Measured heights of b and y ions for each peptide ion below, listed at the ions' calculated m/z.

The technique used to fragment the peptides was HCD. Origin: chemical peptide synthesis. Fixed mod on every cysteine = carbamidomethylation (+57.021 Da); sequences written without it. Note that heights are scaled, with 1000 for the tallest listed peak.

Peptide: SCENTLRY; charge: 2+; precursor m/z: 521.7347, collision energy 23
182.081 : 110 <y1>
248.070 : 620 <b2>
338.182 : 170 <y2>
377.113 : 130 <b3>
431.198 : 370 <b7^2+>
451.266 : 130 <y3>
478.219 : 220 <y7^2+>
491.155 : 60 <b4>
552.314 : 160 <y4>
592.203 : 60 <b5>
666.357 : 390 <y5>
705.287 : 30 <b6>
795.400 : 1000 <y6>
861.388 : 90 <b7>

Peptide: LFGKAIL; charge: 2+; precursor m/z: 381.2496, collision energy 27
132.102 : 200 <y1>
245.186 : 30 <y2>
261.160 : 180 <b2>
316.223 : 30 <y3>
324.708 : 30 <y6^2+>
444.318 : 40 <y4>
446.276 : 40 <b4>
501.340 : 1000 <y5>
517.313 : 490 <b5>
630.397 : 160 <b6>
648.408 : 690 <y6>

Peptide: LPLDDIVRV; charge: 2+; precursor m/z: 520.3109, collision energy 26
211.144 : 120 <b2>
274.187 : 10 <y2>
324.228 : 30 <b3>
373.256 : 30 <y3>
415.243 : 10 <y7^2+>
439.255 : 20 <b4>
461.771 : 30 <b8^2+>
463.769 : 1000 <y8^2+>
486.340 : 40 <y4>
554.282 : 20 <b5>
601.367 : 70 <y5>
716.394 : 190 <y6>
829.478 : 270 <y7>
926.531 : 120 <y8>

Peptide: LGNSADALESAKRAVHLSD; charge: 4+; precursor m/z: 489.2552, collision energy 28
134.045 : 70 <y1>
171.113 : 220 <b2>
221.077 : 170 <y2>
285.156 : 70 <b3>
334.161 : 50 <y3>
361.868 : 30 <y10^3+>
372.188 : 90 <b4>
399.217 : 20 <y7^2+>
404.883 : 30 <y11^3+>
442.577 : 100 <y12^3+>
443.225 : 40 <b5>
463.264 : 30 <y8^2+>
466.256 : 70 <y13^3+>
471.220 : 90 <y4>
498.783 : 40 <y9^2+>
504.599 : 100 <y14^3+>
528.278 : 60 <y15^3+>
540.953 : 40 <b16^3+>
542.299 : 360 <y10^2+>
557.288 : 180 <y16^3+>
558.252 : 160 <b6>
570.288 : 40 <y5>
578.648 : 10 <b17^3+>
595.303 : 90 <y17^3+>
606.820 : 1000 <y11^2+>
614.310 : 150 <y18^3+>
629.289 : 120 <b7>
663.362 : 510 <y12^2+>
698.881 : 410 <y13^2+>
742.397 : 20 <b15^2+>
756.394 : 850 <y14^2+>
791.913 : 440 <y15^2+>
797.426 : 40 <y7>
810.926 : 40 <b16^2+>
835.429 : 450 <y16^2+>
1083.591 : 10 <y10>

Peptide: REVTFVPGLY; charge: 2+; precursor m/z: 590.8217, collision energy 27
182.081 : 130 <y1>
295.165 : 70 <y2>
352.187 : 20 <y3>
366.706 : 30 <b6^2+>
415.232 : 20 <b7^2+>
443.743 : 30 <b8^2+>
449.239 : 590 <y4>
500.285 : 10 <b9^2+>
548.308 : 20 <y5>
633.336 : 110 <b5>
732.404 : 1000 <b6>
886.478 : 360 <b8>
999.562 : 170 <b9>

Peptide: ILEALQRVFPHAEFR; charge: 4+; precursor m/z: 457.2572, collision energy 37
175.119 : 290 <y1>
226.119 : 10 <y3^2+>
227.175 : 180 <b2>
322.187 : 860 <y2>
330.167 : 310 <y5^2+>
378.693 : 220 <y6^2+>
451.230 : 190 <y3>
490.937 : 110 <y12^3+>
522.267 : 1000 <y4>
533.951 : 70 <y13^3+>
579.812 : 100 <y9^2+>
643.841 : 200 <y10^2+>
659.326 : 530 <y5>
700.383 : 390 <y11^2+>
735.902 : 1000 <y12^2+>
756.379 : 810 <y6>
800.423 : 560 <y13^2+>
826.451 : 180 <b14^2+>
903.447 : 150 <y7>
1002.516 : 140 <y8>

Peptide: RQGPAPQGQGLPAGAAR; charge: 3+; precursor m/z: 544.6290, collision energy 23
271.656 : 300 <y6^2+>
304.169 : 10 <b6^2+>
328.198 : 30 <y7^2+>
368.198 : 40 <b7^2+>
374.215 : 30 <y4>
396.709 : 30 <b8^2+>
420.738 : 20 <y9^2+>
445.252 : 20 <y5>
449.249 : 20 <y10^2+>
460.738 : 90 <b9^2+>
489.249 : 270 <b10^2+>
510.278 : 190 <b5>
542.305 : 1000 <y6>
545.791 : 590 <b11^2+>
561.804 : 140 <y12^2+>
594.318 : 10 <b12^2+>
629.836 : 10 <b13^2+>
655.389 : 30 <y7>
712.410 : 150 <y8>
735.390 : 50 <b7>
792.411 : 20 <b8>
840.469 : 20 <y9>
897.490 : 50 <y10>
920.470 : 20 <b9>
977.491 : 70 <b10>
1090.575 : 100 <b11>

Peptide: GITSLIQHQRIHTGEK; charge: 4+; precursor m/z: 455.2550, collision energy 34
147.113 : 880 <y1>
171.113 : 490 <b2>
333.177 : 270 <y3>
359.193 : 260 <b4>
434.225 : 390 <y4>
449.581 : 90 <y11^3+>
484.767 : 220 <y8^2+>
487.276 : 140 <y12^3+>
516.286 : 260 <y13^3+>
553.297 : 770 <y9^2+>
571.283 : 190 <y5>
617.326 : 1000 <y10^2+>
673.868 : 930 <y11^2+>
730.410 : 820 <y12^2+>
773.926 : 380 <y13^2+>
968.527 : 130 <y8>
1105.586 : 170 <y9>

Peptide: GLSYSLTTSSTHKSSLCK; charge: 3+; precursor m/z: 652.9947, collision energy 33
147.113 : 150 <y1>
171.113 : 560 <b2>
258.145 : 400 <b3>
307.143 : 360 <y2>
420.228 : 30 <y3>
507.260 : 130 <y4>
524.266 : 110 <y9^2+>
567.782 : 200 <y10^2+>
594.292 : 280 <y5>
618.299 : 340 <b12^2+>
621.324 : 40 <b6>
668.830 : 790 <y12^2+>
722.387 : 270 <y6>
725.372 : 490 <y13^2+>
725.862 : 390 <b14^2+>
768.888 : 1000 <y14^2+>
769.378 : 790 <b15^2+>
850.420 : 340 <y15^2+>
859.445 : 180 <y7>
893.936 : 670 <y16^2+>
960.493 : 140 <y8>
1047.525 : 230 <y9>
1134.557 : 270 <y10>
1235.590 : 300 <b12>
1336.653 : 250 <y12>
1449.737 : 40 <y13>